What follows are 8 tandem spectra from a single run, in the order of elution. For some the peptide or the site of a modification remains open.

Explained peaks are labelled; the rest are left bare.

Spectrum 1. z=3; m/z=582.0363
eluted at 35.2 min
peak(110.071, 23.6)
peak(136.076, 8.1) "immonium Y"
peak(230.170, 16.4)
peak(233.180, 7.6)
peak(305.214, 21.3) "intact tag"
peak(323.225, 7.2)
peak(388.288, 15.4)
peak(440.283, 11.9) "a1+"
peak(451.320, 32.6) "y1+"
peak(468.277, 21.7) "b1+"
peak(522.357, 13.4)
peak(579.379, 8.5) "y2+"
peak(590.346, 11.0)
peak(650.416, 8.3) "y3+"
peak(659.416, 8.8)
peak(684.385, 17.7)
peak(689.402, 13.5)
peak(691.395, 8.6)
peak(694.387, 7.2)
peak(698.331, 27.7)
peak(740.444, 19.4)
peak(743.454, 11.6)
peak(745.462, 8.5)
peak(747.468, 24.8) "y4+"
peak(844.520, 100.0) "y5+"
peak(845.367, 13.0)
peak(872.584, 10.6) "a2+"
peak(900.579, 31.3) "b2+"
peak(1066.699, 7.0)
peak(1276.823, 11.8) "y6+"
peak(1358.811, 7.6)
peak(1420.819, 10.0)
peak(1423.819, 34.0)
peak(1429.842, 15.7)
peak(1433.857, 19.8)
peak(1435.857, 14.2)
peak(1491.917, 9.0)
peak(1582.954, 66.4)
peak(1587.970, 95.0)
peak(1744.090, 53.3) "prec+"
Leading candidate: [TMTpro]-YK[TMTpro]PPAQK[TMTpro] 99%
Modified residues: a TMTpro tag on the N-terminus, a TMTpro tag on K2 and a TMTpro tag on K7; Chemical formula: C63[13C]21H137N13[15N]6O19; Calculated monoisotopic mass: 1743.0865 Da; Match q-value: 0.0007; Specificity: one end was not made by the enzyme; Order taken from the database: none

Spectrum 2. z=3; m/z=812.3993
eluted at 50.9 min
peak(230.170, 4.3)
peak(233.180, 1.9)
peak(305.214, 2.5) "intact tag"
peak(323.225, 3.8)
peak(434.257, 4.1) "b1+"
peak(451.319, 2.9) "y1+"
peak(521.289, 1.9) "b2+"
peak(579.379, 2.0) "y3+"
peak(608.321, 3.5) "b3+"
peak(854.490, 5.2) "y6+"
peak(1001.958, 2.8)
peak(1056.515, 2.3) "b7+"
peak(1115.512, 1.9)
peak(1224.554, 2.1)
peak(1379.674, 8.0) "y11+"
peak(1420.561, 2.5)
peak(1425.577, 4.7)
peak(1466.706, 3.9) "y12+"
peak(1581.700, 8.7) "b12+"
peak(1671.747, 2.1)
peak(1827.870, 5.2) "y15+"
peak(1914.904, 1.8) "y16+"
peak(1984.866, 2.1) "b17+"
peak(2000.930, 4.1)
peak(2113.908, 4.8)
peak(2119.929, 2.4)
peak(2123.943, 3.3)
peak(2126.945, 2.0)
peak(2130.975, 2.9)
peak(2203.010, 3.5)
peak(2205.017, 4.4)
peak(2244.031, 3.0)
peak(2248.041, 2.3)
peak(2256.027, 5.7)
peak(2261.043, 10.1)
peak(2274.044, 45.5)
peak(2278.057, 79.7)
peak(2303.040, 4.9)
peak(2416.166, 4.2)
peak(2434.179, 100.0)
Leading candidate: [TMTpro]-ESSPTYSPGFSDSTSGAK[TMTpro] with a sodium ion in place of a proton (+21.982 Da); the site is not settled 40%

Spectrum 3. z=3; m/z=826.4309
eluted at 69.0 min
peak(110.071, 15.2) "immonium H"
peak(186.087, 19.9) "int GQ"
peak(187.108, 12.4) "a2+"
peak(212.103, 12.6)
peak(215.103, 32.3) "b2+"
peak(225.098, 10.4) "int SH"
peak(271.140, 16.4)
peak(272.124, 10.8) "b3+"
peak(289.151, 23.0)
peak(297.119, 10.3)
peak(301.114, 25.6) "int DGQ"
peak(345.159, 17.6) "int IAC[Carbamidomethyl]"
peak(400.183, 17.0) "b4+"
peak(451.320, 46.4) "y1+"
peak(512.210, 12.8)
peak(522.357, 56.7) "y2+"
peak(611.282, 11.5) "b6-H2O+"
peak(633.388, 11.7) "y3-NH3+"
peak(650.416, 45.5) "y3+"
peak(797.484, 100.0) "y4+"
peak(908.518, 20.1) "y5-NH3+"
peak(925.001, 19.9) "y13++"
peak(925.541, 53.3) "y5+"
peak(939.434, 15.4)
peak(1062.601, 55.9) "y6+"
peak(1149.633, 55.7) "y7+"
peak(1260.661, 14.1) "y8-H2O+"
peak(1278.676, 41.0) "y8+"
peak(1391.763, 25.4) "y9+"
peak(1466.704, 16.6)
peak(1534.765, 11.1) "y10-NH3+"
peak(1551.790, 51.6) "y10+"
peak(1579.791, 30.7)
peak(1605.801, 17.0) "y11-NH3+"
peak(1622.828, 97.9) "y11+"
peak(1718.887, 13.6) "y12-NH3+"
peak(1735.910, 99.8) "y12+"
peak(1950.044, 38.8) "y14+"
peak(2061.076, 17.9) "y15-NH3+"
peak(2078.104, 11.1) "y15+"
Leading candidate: VDGQQTIIAC[Carbamidomethyl]IESHQFQAK[TMTpro] 99%
Modified residues: carbamidomethylation on C10 and a TMTpro tag on K19; Chemical formula: C101[13C]7H174N28[15N]2O34S; Calculated monoisotopic mass: 2476.2705 Da; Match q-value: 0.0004; Order taken from the database: V1-D2

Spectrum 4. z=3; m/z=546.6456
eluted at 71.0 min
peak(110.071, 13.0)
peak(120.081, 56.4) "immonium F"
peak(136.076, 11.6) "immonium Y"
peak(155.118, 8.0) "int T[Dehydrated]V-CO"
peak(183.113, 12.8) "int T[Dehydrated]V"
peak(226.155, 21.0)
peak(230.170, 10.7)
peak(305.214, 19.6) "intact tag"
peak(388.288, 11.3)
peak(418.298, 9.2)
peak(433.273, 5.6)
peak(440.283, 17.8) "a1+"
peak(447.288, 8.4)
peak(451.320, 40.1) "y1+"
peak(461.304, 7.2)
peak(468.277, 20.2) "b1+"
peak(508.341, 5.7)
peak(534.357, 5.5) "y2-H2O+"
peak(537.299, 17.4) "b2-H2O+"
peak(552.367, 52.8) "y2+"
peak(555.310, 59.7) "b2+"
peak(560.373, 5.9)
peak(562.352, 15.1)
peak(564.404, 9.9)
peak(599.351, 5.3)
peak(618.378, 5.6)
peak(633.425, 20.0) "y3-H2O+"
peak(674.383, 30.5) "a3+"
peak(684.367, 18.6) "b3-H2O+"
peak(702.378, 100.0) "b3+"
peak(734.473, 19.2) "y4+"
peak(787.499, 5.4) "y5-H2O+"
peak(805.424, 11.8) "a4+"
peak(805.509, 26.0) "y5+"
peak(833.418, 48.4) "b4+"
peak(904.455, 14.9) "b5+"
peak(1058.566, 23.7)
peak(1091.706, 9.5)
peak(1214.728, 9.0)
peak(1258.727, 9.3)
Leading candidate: [TMTpro]-YSFMAT[Dehydrated]VTK[TMTpro] 60%; alternatively [TMTpro]-YSFMATVT[Dehydrated]K[TMTpro] 5%

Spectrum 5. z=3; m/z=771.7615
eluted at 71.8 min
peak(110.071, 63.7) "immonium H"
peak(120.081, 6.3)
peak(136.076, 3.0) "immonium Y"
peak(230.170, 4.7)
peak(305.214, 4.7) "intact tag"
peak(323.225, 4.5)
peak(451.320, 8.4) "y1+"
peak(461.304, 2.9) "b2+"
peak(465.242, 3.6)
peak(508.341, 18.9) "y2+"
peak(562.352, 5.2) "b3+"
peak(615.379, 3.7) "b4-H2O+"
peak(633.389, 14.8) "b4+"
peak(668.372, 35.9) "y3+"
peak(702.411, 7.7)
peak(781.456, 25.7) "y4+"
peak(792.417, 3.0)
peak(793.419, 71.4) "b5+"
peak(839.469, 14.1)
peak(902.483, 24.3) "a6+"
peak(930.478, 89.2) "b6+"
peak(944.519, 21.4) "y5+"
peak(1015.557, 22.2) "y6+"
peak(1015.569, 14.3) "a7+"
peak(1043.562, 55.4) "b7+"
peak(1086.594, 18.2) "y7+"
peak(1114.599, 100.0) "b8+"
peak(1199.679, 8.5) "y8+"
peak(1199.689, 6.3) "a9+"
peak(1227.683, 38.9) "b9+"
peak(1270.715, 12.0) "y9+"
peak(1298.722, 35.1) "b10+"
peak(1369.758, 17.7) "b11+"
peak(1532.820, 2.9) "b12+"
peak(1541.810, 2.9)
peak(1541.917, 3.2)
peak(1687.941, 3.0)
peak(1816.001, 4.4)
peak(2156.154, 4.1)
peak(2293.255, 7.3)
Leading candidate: [TMTpro]-GVTAC[Carbamidomethyl]HIALAAYLC[Carbamidomethyl]GK[TMTpro] 99%
Modified residues: a TMTpro tag on the N-terminus, carbamidomethylation on C5, carbamidomethylation on C14 and a TMTpro tag on K16; Chemical formula: C90[13C]14H171N23[15N]4O27S2; Calculated monoisotopic mass: 2312.2630 Da; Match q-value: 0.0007; Order taken from the database: G1-V2

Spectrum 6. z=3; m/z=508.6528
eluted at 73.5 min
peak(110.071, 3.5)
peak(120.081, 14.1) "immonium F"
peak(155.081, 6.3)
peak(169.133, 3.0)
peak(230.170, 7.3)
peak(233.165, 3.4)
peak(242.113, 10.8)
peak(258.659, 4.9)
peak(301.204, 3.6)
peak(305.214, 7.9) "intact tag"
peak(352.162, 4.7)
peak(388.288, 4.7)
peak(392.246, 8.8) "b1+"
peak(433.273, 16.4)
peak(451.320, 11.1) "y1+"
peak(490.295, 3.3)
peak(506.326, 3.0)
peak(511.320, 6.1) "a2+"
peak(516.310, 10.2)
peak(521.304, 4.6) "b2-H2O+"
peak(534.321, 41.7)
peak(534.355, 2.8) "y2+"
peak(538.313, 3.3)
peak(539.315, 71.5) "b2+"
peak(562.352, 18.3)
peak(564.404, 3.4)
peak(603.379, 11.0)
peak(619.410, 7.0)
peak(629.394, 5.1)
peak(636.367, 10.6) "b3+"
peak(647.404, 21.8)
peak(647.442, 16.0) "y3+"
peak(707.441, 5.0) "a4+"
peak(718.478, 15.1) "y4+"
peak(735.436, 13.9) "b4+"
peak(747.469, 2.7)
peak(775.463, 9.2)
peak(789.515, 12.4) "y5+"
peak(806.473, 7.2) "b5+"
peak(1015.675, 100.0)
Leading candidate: [TMTpro]-SFPVAALT[Dehydrated]K[TMTpro] 90%
Modified residues: a TMTpro tag on the N-terminus, dehydration on T8 and a TMTpro tag on K9; Chemical formula: C60[13C]14H120N12[15N]4O17; Calculated monoisotopic mass: 1522.9368 Da; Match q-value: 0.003; Order taken from the database: none

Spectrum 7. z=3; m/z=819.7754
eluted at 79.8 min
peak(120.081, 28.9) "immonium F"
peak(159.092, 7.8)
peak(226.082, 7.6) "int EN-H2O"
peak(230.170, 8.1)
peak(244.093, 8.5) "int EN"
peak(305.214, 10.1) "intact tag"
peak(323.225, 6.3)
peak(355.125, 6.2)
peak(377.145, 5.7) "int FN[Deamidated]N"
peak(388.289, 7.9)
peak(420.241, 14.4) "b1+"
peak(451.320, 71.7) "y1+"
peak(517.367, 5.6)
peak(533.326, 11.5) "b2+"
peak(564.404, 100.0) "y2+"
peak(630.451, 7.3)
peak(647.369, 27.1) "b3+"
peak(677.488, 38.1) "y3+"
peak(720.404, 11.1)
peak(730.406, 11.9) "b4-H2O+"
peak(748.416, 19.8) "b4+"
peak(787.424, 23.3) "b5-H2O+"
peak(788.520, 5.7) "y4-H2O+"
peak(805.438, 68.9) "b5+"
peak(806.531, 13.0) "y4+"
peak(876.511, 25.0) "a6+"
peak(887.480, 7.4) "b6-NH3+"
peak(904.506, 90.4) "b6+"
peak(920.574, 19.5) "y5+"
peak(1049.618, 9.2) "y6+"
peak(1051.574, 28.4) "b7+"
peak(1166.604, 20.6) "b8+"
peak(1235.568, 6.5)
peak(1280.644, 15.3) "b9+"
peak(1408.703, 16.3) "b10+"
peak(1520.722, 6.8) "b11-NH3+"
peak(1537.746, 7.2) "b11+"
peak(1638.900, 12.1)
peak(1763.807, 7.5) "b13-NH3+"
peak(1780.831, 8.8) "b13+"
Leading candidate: [TMTpro]-DLNTGVFN[Deamidated]NQENEILK[TMTpro] 90%; alternatively [TMTpro]-DLNTGVFNN[Deamidated]QENEILK[TMTpro] 5%
Modified residues: a TMTpro tag on the N-terminus, deamidation on N8 and a TMTpro tag on K16; Chemical formula: C95[13C]14H175N23[15N]4O36; Calculated monoisotopic mass: 2456.3044 Da; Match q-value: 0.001; Order taken from the database: none

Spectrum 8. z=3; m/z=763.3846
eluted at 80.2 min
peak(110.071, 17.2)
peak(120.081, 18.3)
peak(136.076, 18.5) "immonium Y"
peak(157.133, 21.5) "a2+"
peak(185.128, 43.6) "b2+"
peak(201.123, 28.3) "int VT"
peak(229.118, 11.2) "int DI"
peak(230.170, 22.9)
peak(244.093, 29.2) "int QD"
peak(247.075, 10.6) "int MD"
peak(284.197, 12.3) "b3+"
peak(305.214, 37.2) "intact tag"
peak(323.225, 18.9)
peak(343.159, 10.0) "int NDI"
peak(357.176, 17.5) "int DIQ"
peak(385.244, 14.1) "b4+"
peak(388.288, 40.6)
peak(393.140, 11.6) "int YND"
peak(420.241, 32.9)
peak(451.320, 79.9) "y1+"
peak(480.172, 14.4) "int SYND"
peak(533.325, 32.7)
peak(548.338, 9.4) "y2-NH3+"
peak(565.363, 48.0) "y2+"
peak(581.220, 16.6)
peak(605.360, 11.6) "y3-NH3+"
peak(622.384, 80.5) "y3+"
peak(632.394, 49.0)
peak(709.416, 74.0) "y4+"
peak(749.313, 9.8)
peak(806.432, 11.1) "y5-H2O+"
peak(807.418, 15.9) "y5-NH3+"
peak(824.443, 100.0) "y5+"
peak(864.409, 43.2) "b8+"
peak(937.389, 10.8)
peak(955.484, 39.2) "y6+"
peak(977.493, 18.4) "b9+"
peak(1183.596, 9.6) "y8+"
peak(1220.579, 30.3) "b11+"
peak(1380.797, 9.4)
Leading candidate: LAVTSYNDIQDLMDSGNK[TMTpro] 99%
Modified residues: a TMTpro tag on K18; Chemical formula: C91[13C]7H159N23[15N]2O35S; Calculated monoisotopic mass: 2287.1327 Da; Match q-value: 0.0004; Order taken from the database: L1-A2, S5-D8

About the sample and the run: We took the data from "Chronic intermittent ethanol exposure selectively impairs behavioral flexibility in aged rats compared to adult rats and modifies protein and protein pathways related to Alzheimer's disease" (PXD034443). The sample was obtained from Rattus norvegicus. Sample details: material: hippocampus; time: young adult (8 weeks old at start); tmt mix: ethanol gavage and water gavage rats; fraction: 19. Protease used: trypsin. The instrument in this experiment was Q Exactive HF.